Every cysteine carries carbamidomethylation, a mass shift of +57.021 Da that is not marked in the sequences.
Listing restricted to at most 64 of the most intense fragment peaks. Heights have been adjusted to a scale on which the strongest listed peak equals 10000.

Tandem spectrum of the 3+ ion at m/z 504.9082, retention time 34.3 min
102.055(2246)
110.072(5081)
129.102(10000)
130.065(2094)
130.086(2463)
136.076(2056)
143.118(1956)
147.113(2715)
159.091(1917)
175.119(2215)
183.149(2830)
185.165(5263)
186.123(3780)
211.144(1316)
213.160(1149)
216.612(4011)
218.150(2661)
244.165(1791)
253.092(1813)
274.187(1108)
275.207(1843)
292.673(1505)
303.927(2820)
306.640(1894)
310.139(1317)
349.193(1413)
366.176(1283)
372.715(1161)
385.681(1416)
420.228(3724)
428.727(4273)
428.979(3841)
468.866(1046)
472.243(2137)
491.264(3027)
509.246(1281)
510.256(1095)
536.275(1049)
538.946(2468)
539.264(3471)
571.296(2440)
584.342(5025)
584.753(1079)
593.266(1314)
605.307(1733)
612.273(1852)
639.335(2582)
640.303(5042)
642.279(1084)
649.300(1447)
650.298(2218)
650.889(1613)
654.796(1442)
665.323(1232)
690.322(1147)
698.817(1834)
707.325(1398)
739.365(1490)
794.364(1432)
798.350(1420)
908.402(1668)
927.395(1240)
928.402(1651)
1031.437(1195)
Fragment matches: immonium E (102.055) | immonium H (110.072) | y1-H2O (129.102) | y1-NH3 (130.086) | y1 (147.113) | a2 (185.165) | b2 (213.160) | y2 (218.150) | y3 (349.193) | internal LDH (366.176) | y4 (420.228) | y5 (491.264) | b5 (536.275) | y11-NH3^2+ (584.753) | y11^2+ (593.266) | y6 (605.307) | y12-NH3^2+ (642.279) | b6 (665.323) | y13-NH3^2+ (698.817) | y13^2+ (707.325) | b7 (794.364) | b8 (908.402) | y10-NH3 (1031.437)
ID: VLDHAEENNAAMAK (99%)
Calculated mass: 1511.7038 Da; Precursor mass error: -0.7 ppm; Explained intensity: 39%; Cleavages seen: 12 of 13; Taxon: Mus musculus

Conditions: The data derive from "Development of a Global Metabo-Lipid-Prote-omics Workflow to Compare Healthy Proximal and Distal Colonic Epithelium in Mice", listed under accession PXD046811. Sample species: Mus musculus. Proximal and distal colonic epithelium of healthy wild-type mice were compared using a combined metabolomics, lipidomics and proteomics workflow. Each colon region was sampled from four mice in three biopsies each. The proteomics data are label-free. Recorded for this sample: genotype: wild type; health: healthy. For digestion, trypsin was used. Acquisition details: instrument Q Exactive HF-X, fragmentation HCD.